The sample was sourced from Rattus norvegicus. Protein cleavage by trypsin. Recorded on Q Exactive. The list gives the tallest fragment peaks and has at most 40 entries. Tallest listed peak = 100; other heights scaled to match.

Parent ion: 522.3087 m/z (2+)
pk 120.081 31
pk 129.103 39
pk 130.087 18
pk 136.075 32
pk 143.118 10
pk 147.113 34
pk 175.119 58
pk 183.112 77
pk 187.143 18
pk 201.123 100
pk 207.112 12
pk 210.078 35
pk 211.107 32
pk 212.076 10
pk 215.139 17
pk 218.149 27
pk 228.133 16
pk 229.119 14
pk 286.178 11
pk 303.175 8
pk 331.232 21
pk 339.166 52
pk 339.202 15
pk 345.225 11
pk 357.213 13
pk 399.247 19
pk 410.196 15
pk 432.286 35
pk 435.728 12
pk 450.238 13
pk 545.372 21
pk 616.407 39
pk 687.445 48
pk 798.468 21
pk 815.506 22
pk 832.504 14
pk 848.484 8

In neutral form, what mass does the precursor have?
Subtract 1.00728 from the m/z and multiply the result by 2: 1042.603 Da.

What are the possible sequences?
EVQAALTLAK 99%

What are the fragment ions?
129.10	y1-H2O+
130.09	y1-NH3+
147.11	y1+
201.12	a2+
211.11	b2-H2O+
215.14	internal-LT
218.15	y2+
229.12	b2+
286.18	internal-ALT
331.23	y3+
339.17	b3-H2O+
357.21	internal-AALT
399.25	y8-H2O++
410.20	b4-H2O+
432.29	y4+
545.37	y5+
616.41	y6+
687.45	y7+
798.47	y8-NH3+
815.51	y8+